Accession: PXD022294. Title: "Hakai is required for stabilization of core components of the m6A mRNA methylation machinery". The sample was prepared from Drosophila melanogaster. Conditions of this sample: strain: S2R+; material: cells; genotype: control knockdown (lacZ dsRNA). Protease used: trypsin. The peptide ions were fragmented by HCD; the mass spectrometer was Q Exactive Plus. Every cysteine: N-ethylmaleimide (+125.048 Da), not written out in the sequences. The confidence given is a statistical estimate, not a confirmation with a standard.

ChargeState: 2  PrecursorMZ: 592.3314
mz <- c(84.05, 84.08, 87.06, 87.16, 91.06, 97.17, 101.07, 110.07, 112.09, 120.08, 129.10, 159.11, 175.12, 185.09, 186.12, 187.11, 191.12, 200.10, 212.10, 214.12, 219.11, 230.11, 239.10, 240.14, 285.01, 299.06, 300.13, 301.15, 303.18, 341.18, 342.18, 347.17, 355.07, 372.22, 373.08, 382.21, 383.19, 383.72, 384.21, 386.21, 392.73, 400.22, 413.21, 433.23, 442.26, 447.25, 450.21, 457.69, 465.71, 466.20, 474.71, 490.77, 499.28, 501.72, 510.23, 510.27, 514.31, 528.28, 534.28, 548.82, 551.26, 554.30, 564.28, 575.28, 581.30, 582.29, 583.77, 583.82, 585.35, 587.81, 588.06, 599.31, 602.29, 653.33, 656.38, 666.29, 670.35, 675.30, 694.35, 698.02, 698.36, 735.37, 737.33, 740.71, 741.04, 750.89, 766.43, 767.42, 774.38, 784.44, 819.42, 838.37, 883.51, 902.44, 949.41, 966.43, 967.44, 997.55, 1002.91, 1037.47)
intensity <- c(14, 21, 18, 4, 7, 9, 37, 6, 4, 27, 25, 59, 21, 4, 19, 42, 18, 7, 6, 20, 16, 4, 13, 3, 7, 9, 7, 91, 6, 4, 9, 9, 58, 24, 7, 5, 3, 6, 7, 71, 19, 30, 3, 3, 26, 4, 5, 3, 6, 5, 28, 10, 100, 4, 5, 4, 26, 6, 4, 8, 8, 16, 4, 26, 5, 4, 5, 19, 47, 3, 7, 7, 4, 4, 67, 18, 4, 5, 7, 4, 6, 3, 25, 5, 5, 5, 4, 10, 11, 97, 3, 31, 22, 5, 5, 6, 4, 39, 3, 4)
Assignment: SVNVQAAKPNR, probability 99%
Mass error: +1.1 ppm
Bonds covered: 9 of 10
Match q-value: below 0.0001
Observed mass: 1182.648 Da
Annotation: y1 (175.12), y3 (386.21), y4 (514.31), y5 (585.35), y6 (656.38), y7 (784.44), y7^2+ (392.73), y8 (883.51), y8^2+ (442.26), y9 (997.55), y9^2+ (499.28), y10^2+ (548.82), b2 (187.11), b3 (301.15), b4 (400.22), b5 (528.28), b6 (599.31), b7 (670.35), y7-NH3 (767.42), y7-NH3^2+ (384.21), y9-NH3^2+ (490.77), b4-H2O (382.21), b4-NH3 (383.19), b5-H2O (510.27), b6-H2O (581.30), b6-NH3 (582.29), b7-NH3 (653.33), a2 (159.11), a4 (372.22), precursor-NH3^2+ (583.82), int(VN-CO) (186.12), int(QA) (200.10), int(PN) (212.10), int(VN) (214.12), int(NVQ) (342.18), int(NVQA) (413.21), imm(Q-NH3) (84.05), imm(K-NH3) (84.08), imm(N) (87.06), imm(Q) (101.07), imm(R-NH3) (112.09)